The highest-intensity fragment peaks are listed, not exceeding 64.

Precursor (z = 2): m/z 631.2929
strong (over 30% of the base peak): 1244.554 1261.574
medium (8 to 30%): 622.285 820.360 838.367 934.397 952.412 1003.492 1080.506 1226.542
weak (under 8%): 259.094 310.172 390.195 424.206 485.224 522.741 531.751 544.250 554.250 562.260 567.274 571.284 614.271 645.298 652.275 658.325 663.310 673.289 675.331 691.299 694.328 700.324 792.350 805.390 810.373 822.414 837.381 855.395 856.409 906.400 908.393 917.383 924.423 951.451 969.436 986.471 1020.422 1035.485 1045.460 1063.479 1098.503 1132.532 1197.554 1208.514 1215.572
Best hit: EEFREFNKY (0.99)
Calculated monoisotopic mass: 1260.5775 Da | Bonds covered: 8 of 8 | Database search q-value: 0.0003 | Protein match: Lysine-specific demethylase 4C (KDM4C, Q9H3R0) | Taxon: Homo sapiens | Residues the ladder does not order: none
What each peak is: 259.094 -> b2; 310.172 -> y2; 531.751 -> b8-H2O^2; 544.250 -> b4-H2O; 554.250 -> y4-NH3; 562.260 -> b4; 571.284 -> y4; 622.285 -> p-H2O^2; 663.310 -> a5; 673.289 -> b5-H2O; 691.299 -> b5; 700.324 -> y5; 810.373 -> a6; 820.360 -> b6-H2O; 838.367 -> b6; 856.409 -> y6; 924.423 -> a7; 934.397 -> b7-H2O; 952.412 -> b7; 986.471 -> y7-NH3; 1003.492 -> y7; 1063.479 -> b8-NH3; 1080.506 -> b8; 1132.532 -> y8; 1261.574 -> p

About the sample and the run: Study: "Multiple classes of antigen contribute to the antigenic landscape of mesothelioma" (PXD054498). The biological source of the sample is Homo sapiens. Pleural effusion cells lysed; HLA class I complexes immunoprecipitated with W6/32 on Protein A resin, eluted with 10% acetic acid, filtered through a 5 kDa cutoff; Evosep One Whisper 20 SPD, timsTOF Pro 2 DDA with iRT peptides. Protease digestion: not performed. The spectra were recorded on Bruker Daltonics timsTOF series.